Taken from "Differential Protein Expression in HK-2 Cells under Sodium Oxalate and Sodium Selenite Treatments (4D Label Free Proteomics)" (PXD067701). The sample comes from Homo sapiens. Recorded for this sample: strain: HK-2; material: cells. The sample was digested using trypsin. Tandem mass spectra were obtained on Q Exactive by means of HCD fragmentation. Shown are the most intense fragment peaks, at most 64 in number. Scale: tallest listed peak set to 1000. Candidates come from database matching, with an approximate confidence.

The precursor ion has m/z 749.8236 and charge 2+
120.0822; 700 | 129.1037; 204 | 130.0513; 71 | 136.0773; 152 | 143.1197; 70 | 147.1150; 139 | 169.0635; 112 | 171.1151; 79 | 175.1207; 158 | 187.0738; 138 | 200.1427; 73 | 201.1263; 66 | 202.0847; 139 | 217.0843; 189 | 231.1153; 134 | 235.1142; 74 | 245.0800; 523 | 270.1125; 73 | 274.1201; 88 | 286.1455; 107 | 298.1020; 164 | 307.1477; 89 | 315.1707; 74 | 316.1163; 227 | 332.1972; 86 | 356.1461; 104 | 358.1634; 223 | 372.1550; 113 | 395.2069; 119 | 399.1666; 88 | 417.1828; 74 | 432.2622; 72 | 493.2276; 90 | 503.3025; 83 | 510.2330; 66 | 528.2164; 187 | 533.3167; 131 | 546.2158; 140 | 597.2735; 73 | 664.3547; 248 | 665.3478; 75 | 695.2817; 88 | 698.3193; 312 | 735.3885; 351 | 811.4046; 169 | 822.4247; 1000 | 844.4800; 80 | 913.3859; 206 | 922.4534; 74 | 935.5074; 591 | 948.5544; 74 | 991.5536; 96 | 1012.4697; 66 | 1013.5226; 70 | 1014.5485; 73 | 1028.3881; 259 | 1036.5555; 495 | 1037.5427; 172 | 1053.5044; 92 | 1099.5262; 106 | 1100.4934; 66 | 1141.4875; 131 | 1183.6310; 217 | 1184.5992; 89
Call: DELLDSMSDWC(cam)K - 99%
Molecular formula: C62H95N15O24S2
Calculated monoisotopic mass: 1497.6116 Da
Mass error: +14.0 ppm
Matched intensity: 18%
Bond coverage: 7 of 11
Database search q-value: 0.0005
Organism: Homo sapiens
Stretches of unproven order: D1-E2, D5-M7, S8-D9
Assignments:
129.10 y1-H2O
147.12 y1
217.08 a2
245.08 b2
307.15 y2
358.16 b3
493.23 y3
695.28 y5
1028.39 y8
1141.49 y9